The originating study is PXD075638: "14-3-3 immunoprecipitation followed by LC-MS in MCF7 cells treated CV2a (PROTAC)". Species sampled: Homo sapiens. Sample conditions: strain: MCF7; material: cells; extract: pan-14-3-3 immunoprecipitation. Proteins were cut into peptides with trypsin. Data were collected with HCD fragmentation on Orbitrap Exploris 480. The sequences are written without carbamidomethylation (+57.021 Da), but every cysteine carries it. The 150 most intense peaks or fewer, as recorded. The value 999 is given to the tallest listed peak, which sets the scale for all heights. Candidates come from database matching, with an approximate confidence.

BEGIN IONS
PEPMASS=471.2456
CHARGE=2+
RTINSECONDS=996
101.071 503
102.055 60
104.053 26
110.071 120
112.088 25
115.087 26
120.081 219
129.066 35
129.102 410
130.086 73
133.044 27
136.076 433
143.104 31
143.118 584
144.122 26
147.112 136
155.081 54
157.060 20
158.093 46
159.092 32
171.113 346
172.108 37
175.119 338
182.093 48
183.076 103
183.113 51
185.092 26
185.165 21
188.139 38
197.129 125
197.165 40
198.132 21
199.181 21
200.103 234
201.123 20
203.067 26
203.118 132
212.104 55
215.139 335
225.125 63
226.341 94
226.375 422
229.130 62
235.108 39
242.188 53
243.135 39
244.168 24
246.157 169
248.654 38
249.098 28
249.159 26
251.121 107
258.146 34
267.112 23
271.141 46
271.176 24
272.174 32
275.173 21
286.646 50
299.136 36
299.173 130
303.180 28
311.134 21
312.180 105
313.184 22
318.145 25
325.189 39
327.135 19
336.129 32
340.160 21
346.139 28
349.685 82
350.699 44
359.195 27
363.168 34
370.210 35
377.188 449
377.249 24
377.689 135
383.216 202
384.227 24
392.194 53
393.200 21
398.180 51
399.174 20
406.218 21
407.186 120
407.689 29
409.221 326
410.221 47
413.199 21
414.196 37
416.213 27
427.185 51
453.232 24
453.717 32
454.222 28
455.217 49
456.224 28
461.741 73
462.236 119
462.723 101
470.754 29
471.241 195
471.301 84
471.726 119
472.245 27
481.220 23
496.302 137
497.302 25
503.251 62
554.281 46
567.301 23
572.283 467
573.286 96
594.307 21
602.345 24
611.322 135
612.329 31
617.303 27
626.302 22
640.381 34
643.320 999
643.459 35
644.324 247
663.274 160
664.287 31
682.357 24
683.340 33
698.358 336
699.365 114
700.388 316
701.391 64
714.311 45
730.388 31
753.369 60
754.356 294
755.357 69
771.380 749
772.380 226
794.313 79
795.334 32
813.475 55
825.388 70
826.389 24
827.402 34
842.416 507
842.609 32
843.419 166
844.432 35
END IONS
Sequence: VAQAYYAR
Conf.: confident, 99%
Other candidates: n/a
Mods: none
Monoisotopic mass: 940.4767 Da
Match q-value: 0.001
Source protein: Unconventional myosin-Ib (MYO1B, O43795)
Peptide ends: one end was not made by the enzyme
Order not shown by the fragments: none
Fragment ions:
- 101.071: imm Q
- 112.088: imm R-NH3
- 136.076: imm Y
- 143.118: a2
- 144.122: a2 iso1
- 158.093: y1-NH3
- 171.113: b2
- 172.108: internal AQ-CO
- 175.119: y1
- 200.103: internal AQ
- 229.130: y2-NH3
- 235.108: internal AY
- 246.157: y2
- 271.141: internal AQA
- 271.176: a3
- 286.646: y4²⁺
- 299.173: b3
- 327.135: internal YY
- 363.168: internal QAY
- 370.210: b4
- 392.194: y3-NH3
- 393.200: y3-NH3 iso1
- 409.221: y3
- 410.221: y3 iso1
- 413.199: y7-NH3²⁺
- 462.236: parent-H2O²⁺
- 572.283: y4
- 573.286: y4 iso1
- 643.320: y5
- 644.324: y5 iso1
- 754.356: y6-NH3
- 755.357: y6-NH3 iso1
- 771.380: y6
- 772.380: y6 iso1
- 825.388: y7-NH3
- 826.389: y7-NH3 iso1
- 842.416: y7
- 843.419: y7 iso1